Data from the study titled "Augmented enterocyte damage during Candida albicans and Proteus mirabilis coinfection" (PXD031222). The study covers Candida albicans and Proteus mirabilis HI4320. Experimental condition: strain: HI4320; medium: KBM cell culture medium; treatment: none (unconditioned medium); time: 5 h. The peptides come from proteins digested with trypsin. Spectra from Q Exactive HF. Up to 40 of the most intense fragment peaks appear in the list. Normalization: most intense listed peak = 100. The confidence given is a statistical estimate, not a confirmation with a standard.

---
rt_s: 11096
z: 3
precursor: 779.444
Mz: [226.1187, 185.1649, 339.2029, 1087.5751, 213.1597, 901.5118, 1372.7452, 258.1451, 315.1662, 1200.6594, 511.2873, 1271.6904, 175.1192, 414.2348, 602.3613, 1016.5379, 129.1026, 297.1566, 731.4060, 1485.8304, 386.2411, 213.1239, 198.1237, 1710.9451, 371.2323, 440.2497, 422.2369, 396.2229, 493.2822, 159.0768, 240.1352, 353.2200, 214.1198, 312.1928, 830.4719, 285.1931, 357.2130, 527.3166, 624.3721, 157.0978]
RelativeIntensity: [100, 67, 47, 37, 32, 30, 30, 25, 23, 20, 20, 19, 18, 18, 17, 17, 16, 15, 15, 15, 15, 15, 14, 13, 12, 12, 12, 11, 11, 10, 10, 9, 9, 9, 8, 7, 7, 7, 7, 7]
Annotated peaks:
129.1026: int GV-CO
157.0978: int GV
159.0768: int TG
175.1192: y1+
185.1649: a2+
198.1237: int PQ-CO
213.1597: b2+
214.1198: int GVG
226.1187: int PQ
240.1352: int VTG-H2O
258.1451: int VTG
315.1662: int TGVG
339.2029: int PQI
353.2200: b4-H2O+
357.2130: int LKD
371.2323: b4+
414.2348: int QITA
440.2497: int PQIT
511.2873: int PQITA
527.3166: b6+
602.3613: y5+
624.3721: int PQITAI
731.4060: y6+
830.4719: y7+
901.5118: y8+
1016.5379: y9+
1087.5751: y10+
1200.6594: y11+
1271.6904: y12+
1372.7452: y13+
1485.8304: y14+
1710.9451: y16+
Sequence: IVTGVGVPQITAIADAVEALKDR, probability 99%
Modifications: none
Intensity explained: 88%
Cleavages seen: 15 of 22
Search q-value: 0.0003
Organism: Proteus mirabilis
Precursor neutral mass: 2335.310 Da
Order not fixed by the main ion series: I1-V2, T3-G4, V5-G6, P8-Q9, A19-D22